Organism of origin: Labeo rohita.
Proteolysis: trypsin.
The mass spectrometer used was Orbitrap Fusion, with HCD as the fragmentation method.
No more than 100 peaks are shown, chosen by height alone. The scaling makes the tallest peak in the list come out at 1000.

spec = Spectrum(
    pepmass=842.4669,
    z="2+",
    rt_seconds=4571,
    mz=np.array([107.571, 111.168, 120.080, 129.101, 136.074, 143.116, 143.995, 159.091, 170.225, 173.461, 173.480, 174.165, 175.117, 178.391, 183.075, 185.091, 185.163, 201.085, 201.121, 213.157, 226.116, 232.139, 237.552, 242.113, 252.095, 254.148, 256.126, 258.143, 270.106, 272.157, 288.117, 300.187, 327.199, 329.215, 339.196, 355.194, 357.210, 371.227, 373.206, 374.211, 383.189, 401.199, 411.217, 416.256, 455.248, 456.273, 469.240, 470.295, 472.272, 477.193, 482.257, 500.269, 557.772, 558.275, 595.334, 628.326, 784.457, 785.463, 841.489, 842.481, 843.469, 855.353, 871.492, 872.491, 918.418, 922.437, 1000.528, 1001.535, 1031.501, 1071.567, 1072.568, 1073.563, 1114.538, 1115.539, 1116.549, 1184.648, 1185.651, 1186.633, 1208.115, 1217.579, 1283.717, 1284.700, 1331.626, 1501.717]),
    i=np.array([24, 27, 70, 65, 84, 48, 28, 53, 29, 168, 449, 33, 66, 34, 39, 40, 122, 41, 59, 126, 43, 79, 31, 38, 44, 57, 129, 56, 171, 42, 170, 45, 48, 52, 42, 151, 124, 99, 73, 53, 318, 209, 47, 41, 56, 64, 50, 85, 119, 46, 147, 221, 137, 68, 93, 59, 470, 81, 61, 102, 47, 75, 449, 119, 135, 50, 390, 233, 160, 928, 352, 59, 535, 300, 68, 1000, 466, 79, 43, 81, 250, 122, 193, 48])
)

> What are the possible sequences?
EASLVIAESPSALQLR [99%]

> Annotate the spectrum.
1184.648 -> y11 | 1071.567 -> y10 | 784.457 -> y7 | 1185.651 -> y11 M+1 | 871.492 -> y8 | 1000.528 -> y9 | 1072.568 -> y10 M+1 | 383.189 -> b4-18 | 1283.717 -> y12 | 1001.535 -> y9 M+1 | 500.269 -> b5 | 401.199 -> b4 | 270.106 -> b3-18 | 288.117 -> b3 | 482.257 -> b5-18 | 213.157 -> internal LV | 185.163 -> internal LV-28 | 872.491 -> y8 M+1 | 472.272 -> a5 | 371.227 -> internal ASLV | 595.334 -> b6-18 | 785.463 -> y7 M+1 | 373.206 -> a4 | 175.117 -> y1 | 1073.563 -> y10 M+2 | 201.121 -> internal SL | 254.148 -> internal ASL-18 | 300.187 -> internal SLV | 272.157 -> internal ASL | 416.256 -> y3 | 201.085 -> b2 | 183.075 -> b2-18
Probable second peptide in the scan: SPAVNWINNLETDGR/2 at m/z 843.42, with 185.091 -> b2 | 232.139 -> y2 | 256.126 -> b3 | 355.194 -> b4 | 918.418 -> y8 | 1031.501 -> y9 | 1217.579 -> y10 | 1331.626 -> y11 | 1501.717 -> y13